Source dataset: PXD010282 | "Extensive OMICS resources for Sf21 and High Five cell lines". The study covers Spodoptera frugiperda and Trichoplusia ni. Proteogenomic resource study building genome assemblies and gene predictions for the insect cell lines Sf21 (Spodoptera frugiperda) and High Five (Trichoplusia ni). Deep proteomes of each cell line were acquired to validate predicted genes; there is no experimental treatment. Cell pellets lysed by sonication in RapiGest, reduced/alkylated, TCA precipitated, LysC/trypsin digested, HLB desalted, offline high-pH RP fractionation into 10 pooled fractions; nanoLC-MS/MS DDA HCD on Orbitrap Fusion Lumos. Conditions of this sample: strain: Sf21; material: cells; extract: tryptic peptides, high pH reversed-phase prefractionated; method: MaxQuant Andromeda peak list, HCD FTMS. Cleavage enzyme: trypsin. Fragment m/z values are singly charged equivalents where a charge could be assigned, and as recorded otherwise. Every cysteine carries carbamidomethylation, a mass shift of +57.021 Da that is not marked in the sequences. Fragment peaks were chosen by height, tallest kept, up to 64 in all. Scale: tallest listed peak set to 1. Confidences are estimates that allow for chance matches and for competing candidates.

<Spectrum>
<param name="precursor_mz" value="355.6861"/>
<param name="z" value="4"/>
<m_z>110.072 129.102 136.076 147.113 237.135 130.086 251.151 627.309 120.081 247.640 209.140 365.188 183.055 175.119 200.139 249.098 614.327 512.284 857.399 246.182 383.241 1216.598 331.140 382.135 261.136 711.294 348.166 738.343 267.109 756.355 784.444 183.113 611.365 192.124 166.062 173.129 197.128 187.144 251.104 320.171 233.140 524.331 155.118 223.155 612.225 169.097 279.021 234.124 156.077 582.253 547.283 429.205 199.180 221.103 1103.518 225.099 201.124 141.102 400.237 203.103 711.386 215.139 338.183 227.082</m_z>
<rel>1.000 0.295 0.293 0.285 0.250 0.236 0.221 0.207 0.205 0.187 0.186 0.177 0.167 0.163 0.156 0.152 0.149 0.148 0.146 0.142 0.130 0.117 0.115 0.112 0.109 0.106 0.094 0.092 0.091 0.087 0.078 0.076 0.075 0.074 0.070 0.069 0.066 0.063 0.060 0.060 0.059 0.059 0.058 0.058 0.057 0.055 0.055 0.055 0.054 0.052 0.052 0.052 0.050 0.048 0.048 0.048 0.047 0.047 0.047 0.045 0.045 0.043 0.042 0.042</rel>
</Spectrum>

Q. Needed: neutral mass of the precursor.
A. Subtract 1.00728 from the m/z and multiply the result by 4: 1418.715 Da.

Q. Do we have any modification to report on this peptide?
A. No, none to report.

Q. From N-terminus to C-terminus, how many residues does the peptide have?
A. It has 12 residues.

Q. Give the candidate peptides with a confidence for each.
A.
#1 VNLHVTEDEHVK (very high)

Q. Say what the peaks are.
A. 110.072 [imm(H)]; 129.102 [y1-18]; 130.086 [y1-17]; 147.113 [y1]; 192.124 [y3^2+]; 246.182 [y2]; 247.640 [y4-18^2+]; 320.171 [int(HVT-18)]; 338.183 [int(HVT)]; 382.135 [int(DEH)]; 383.241 [y3]; 429.205 [y7^2+]; 512.284 [y4]; 627.309 [y5]; 738.343 [y6-18]; 756.355 [y6]; 857.399 [y7]

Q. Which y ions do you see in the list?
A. y1, y2, y3, y4, y5, y6 and y7.

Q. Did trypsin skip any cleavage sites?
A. No site was missed.

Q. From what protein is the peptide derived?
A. SFRICE_019971 (SFRICE_019971, A0A2H1VFN3, Spodoptera frugiperda), residues 83 to 94 (other genes whose proteins hold it: 1).